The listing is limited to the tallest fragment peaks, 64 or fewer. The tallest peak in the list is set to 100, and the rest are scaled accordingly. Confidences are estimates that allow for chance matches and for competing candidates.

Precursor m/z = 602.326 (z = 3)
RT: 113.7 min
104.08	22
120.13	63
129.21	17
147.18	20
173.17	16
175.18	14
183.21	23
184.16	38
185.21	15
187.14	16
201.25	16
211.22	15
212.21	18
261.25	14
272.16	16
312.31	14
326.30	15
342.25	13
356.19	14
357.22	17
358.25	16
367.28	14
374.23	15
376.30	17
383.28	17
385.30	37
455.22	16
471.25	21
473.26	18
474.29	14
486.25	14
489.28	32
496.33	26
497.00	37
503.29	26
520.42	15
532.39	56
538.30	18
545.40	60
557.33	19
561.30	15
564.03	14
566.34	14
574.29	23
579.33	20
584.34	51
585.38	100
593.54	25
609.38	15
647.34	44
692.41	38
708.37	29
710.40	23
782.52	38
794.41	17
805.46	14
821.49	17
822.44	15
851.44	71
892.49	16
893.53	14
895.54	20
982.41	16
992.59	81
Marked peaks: 175.18 (y1) | 385.30 (y3) | 532.39 (y4) | 647.34 (y5) | 794.41 (y6) | 851.44 (y7) | 982.41 (y8) | 211.22 (b2) | 496.33 (b5) | 609.38 (b6) | 710.40 (b7) | 367.28 (y3-18) | 692.41 (b7-18) | 805.46 (b8-18) | 183.21 (a2) | 104.08 (immonium M) | 120.13 (immonium F)
Proposed sequence: LPVDALTLMGFDFPLR
Est. probability: 99%
Bond coverage: 11 of 15
Order not shown by the fragments: L1-P2, V3-A5, P14-L15

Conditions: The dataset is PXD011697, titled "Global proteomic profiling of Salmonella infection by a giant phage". Sample: Salmonella phage SPN3US. Conditions of this sample: material: cells; medium: M9CA medium with glucose. The enzyme used for digestion was trypsin. Which instrument? Orbitrap Fusion Lumos. Fragment tolerance: 0.5 m/z.